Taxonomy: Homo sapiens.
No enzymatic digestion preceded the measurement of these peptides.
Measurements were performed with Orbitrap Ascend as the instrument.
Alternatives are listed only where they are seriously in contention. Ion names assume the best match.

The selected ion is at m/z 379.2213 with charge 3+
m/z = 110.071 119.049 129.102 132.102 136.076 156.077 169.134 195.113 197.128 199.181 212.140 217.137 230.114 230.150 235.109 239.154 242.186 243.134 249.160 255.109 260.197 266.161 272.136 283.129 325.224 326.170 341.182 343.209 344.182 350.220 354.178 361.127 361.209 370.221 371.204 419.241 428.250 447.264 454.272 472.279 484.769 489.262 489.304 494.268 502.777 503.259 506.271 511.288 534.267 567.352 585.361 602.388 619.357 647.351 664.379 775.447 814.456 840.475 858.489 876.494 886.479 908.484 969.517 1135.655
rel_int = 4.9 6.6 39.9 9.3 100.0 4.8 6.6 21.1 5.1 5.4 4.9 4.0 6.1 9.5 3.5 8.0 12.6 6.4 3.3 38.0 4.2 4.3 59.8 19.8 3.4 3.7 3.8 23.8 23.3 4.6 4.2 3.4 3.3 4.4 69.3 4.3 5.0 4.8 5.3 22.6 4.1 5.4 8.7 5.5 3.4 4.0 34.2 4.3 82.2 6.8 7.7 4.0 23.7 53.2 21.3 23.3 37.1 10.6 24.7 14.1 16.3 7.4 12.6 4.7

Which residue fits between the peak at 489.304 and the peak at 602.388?
The match is leucine or isoleucine (L/I): gap 113.084, residue mass 113.084.

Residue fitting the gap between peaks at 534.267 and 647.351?
A gap of 113.084 fits leucine or isoleucine (L/I), residue mass 113.084.

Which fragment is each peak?
136.076 (imm. Y); 534.267 (b4); 371.204 (b3); 272.136 (b2); 647.351 (b5); 255.109 (b2-17); 506.271 (a4); 858.489 (b7-18); 343.209 (a3); 619.357 (a5); 775.447 (b6); 344.182 (y3-17); 472.279 (y4-17); 876.494 (b7); 242.186 (int. LK); 230.150 (int. KT); 132.102 (y1); 489.304 (y4); 585.361 (y5-17); 243.134 (y2-17); 230.114 (int. TQ); 494.268 (b8-17(2+)); 212.140 (int. KT-18); 1135.655 (precursor); 419.241 (int. RVY); 354.178 (b3-17); 602.388 (y5); 502.777 (b8(2+)); 361.209 (y3)

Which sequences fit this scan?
{"DRVYLKTQL": 0.99}